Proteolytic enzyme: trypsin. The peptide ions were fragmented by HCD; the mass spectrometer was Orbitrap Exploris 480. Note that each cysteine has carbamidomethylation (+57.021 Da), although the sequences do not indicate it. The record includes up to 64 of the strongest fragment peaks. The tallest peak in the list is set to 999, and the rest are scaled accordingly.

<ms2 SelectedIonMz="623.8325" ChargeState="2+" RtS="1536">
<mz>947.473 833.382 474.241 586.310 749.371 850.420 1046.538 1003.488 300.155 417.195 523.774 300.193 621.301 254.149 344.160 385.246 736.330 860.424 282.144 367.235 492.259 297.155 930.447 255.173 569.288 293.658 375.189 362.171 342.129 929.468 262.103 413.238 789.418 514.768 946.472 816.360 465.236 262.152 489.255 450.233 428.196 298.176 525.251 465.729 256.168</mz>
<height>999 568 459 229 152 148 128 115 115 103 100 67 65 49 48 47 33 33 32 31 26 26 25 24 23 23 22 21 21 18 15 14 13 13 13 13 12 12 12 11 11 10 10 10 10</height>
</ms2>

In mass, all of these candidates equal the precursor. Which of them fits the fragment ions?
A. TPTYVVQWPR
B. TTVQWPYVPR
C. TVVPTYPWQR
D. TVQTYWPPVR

C, peptide TVVPTYPWQR. Matching the b and y ions to the spectrum gives 3 for A, 0 for B, 10 for C and 2 for D.

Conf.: 99%
Identified fragments:
- VPT internal, 298.176
- b3+, 300.193
- PTY-H2O internal, 344.160
- PTY internal, 362.171
- y5++, 375.189
- y7-H2O++, 465.236
- y7-NH3++, 465.729
- y7++, 474.241
- y3+, 489.255
- y8-H2O++, 514.768
- y8++, 523.774
- y4-NH3+, 569.288
- y4+, 586.310
- y5+, 749.371
- y6+, 850.420
- y7-H2O+, 929.468
- y7-NH3+, 930.447
- y7+, 947.473
- y8+, 1046.538